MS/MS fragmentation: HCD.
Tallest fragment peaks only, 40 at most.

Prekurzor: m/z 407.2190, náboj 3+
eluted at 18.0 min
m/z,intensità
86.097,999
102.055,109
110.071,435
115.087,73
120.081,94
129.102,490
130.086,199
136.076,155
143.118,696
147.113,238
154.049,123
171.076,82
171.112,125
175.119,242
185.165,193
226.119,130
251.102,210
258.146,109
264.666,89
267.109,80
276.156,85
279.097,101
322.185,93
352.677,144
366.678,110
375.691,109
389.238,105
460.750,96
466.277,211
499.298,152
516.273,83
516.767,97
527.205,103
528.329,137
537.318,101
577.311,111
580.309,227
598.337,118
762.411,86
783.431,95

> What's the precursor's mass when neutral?
1218.635 Da, which is the difference m/z − 1.00728 multiplied by 3.

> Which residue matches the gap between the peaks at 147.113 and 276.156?
Gap 129.043: glutamate (E), residue mass 129.043.

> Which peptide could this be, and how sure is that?
GLEHSAHVLEK
Conf.: 0.99

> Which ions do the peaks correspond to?
86.10: imm L/I
102.06: imm E
110.07: imm H
129.10: y1-H2O
130.09: y1-NH3
143.12: a2
147.11: y1
171.11: b2
258.15: y2-H2O
267.11: int EH
276.16: y2
366.68: b7++
389.24: y3
460.75: y8++
516.27: y9-H2O++
783.43: y7